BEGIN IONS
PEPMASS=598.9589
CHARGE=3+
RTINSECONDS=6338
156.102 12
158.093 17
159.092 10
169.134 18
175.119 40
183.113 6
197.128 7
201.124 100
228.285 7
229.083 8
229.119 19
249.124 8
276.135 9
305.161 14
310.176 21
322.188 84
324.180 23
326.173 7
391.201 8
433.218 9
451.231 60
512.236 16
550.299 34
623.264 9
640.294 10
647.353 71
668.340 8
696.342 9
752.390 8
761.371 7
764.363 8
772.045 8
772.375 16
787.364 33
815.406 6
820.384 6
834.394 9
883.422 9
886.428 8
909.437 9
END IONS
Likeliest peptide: FKDIFEEVFQSDYK
Estimated confidence: high
Mods: none | Precursor mass error: +2.0 ppm | Backbone bonds with an ion: 6 of 13 | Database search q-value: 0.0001 | Measured neutral mass: 1793.855 Da | Order not fixed by the main ion series: F1-D3, I4-E7, S11-D12, Y13-K14
Peaks accounted for:
* 310.176 = y_2
* 391.201 = b_3
* 512.236 = y_4
* 623.264 = y_5-NH3
* 640.294 = y_5
* 787.364 = y_6
* 886.428 = y_7
* 909.437 = b_7

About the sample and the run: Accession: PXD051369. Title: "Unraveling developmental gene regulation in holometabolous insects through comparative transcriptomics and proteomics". Species: Bombyx mori. Recorded for this sample: material: whole animal; time: egg, freshly laid (white); stage: egg. The protease here was trypsin. How were the spectra acquired? On Orbitrap Exploris 480, using HCD.